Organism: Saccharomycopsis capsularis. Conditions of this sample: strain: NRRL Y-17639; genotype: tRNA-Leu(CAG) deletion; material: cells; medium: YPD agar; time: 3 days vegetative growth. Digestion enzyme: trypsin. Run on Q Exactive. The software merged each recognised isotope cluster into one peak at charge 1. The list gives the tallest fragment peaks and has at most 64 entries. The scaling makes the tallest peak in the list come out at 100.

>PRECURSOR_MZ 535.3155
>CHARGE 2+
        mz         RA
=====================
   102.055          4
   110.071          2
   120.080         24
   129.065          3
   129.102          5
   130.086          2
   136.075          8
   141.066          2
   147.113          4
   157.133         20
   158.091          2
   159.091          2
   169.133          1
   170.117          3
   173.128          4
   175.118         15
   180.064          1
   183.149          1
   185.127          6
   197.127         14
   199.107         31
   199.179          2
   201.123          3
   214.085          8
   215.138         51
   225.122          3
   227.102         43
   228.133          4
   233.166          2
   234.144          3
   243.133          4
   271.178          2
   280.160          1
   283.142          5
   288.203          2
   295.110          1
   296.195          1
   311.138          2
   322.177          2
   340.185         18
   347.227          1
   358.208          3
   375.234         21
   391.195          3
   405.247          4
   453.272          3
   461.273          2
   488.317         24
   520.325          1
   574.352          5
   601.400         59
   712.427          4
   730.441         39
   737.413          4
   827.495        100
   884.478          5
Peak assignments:
ion	m/z
y1 +R	175.118
y2 +L	288.203
y3 +S	375.234
y4 +I	488.317
y5 +L	601.400
y6 +E	730.441
y7 +P	827.495
b2 +EL	243.133
b3 +P	340.185
y1-NH3	158.091
y2-NH3	271.178
y3-NH3	358.208
y6-H2O	712.427
y7-H2O^2	405.247
b2-H2O	225.122
b3-H2O	322.177
a1	102.055
a2	215.138
IS-CO internal	173.128
PE-CO internal	199.107
IS internal	201.123
PE internal	227.102
LPEL internal	453.272
Candidate: ELPELISLR - high
Monoisotopic mass: 1068.6179 Da
Matched intensity: 75%
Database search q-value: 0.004
Stretches of unproven order: E1-L2